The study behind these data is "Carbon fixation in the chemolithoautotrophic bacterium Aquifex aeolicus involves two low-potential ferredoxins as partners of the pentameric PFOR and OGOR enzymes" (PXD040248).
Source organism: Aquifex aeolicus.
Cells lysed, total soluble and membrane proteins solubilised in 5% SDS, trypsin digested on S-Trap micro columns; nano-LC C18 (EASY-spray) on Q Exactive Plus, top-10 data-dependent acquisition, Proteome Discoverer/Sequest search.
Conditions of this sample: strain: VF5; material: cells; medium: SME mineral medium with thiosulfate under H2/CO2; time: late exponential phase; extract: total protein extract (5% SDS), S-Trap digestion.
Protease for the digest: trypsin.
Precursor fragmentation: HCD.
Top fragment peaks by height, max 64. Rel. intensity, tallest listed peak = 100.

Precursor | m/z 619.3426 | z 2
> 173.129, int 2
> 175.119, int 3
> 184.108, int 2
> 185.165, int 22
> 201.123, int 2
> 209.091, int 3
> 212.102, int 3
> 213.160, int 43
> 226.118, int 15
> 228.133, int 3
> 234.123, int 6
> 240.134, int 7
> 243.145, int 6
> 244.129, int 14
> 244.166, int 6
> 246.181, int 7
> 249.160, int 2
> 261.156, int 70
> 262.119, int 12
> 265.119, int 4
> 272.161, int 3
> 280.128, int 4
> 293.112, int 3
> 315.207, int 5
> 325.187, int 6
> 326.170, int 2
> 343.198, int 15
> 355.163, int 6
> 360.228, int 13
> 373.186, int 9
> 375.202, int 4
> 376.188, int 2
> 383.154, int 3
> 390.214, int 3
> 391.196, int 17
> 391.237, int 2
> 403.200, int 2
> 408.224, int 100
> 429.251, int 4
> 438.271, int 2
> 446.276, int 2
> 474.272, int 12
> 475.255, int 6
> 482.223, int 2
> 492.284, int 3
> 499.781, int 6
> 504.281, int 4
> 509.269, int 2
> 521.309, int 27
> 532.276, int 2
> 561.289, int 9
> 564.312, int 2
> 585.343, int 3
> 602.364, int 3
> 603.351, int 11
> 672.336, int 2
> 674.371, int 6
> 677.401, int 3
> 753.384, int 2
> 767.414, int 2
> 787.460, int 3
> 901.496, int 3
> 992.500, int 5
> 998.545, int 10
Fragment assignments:
  246.18 y2
  561.29 y5
  674.37 y6
  787.46 y7
  901.50 y8
  998.55 y9
  499.78 y9^2+
  240.13 b2
  564.31 b5
  677.40 b6
  992.50 b9
  343.20 y3-H2O
Matches:
1. (-17.03)-QKPNLIAEDVK (prob. 90%)
Mods: cyclisation to pyroglutamate on the N-terminus
Calculated monoisotopic mass: 1236.6714 Da
Matched intensity: 13%
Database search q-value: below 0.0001
Source protein: Thioredoxin domain-containing protein (aq_988, O67113)
Species: Aquifex aeolicus
Measured neutral mass: 1236.671 Da